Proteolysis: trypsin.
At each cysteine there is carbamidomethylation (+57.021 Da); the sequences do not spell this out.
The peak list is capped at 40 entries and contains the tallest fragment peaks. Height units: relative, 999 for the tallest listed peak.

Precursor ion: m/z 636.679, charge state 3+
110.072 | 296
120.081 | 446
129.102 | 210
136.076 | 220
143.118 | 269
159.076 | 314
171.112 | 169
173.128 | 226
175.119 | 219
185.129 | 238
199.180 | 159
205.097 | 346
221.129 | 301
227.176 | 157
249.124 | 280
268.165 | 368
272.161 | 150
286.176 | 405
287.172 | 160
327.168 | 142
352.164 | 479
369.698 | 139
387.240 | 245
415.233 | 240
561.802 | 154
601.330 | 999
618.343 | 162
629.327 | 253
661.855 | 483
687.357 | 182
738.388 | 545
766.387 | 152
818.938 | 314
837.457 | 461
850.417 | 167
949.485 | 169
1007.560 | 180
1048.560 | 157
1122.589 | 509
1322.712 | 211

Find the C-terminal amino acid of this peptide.
Arginine [R].

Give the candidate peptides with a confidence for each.
TGIGSGLSLS(+27.99)GIVHPELSR [strong]

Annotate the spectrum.
175.119 y1 +R, 601.330 y5, 738.388 y6 +H, 369.698 y6++, 837.457 y7 +V, 1007.560 y9 +GI, 1122.589 y10 +S(+27.99), 561.802 y10++, 618.343 y11++ +L, 1322.712 y12 +S, 661.855 y12++, 818.938 y16++, 159.076 b2 +TG, 272.161 b3 +I, 143.118 GI-CO internal, 171.112 GI internal, 110.072 imm(H)

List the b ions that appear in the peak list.
b2 and b3.

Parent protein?
Very long-chain specific acyl-CoA dehydrogenase, mitochondrial (Acadvl, P50544), residues 514 to 532.

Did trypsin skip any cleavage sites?
No missed cleavages.